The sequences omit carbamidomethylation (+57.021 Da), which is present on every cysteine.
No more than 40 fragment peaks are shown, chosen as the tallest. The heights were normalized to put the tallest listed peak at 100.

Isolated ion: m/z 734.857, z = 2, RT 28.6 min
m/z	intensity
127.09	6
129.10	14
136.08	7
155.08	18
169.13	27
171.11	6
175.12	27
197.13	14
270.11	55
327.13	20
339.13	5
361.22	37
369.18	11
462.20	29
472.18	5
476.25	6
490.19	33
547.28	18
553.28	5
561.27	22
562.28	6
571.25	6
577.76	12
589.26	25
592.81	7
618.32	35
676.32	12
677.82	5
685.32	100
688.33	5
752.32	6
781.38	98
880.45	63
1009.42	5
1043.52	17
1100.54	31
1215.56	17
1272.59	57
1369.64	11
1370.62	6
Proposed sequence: VPGDGYVYAADSVR - 0.99
Molecular formula: C65H97N17O22
Explained intensity: 87%
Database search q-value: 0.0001
From protein: Lipoprotein (MXAN_5293, Q1D1M8)
Protein's organism: Myxococcus xanthus
Annotated peaks:
127.09	6	int. PG-CO
129.10	14	n/a
136.08	7	imm. Y
155.08	18	int. PG
169.13	27	a2
171.11	6	n/a
175.12	27	y1
197.13	14	b2
270.11	55	int. PGD
327.13	20	int. PGDG
339.13	5	n/a
361.22	37	y3
369.18	11	b4
462.20	29	n/a
472.18	5	n/a
476.25	6	y4
490.19	33	int. PGDGY
547.28	18	y5
553.28	5	n/a
561.27	22	a6
562.28	6	n/a
571.25	6	b6-H2O
577.76	12	n/a
589.26	25	b6
592.81	7	n/a
618.32	35	y6
676.32	12	y13-H2O^2
677.82	5	n/a
685.32	100	y13^2
688.33	5	b7
752.32	6	n/a
781.38	98	y7
880.45	63	y8
1009.42	5	n/a
1043.52	17	y9
1100.54	31	y10
1215.56	17	y11
1272.59	57	y12
1369.64	11	y13
1370.62	6	n/a

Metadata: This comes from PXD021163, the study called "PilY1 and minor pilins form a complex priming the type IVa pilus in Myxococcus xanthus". The specimen is from Myxococcus xanthus DK 1622. Protein digestion was performed with trypsin. Acquisition was done on Q Exactive.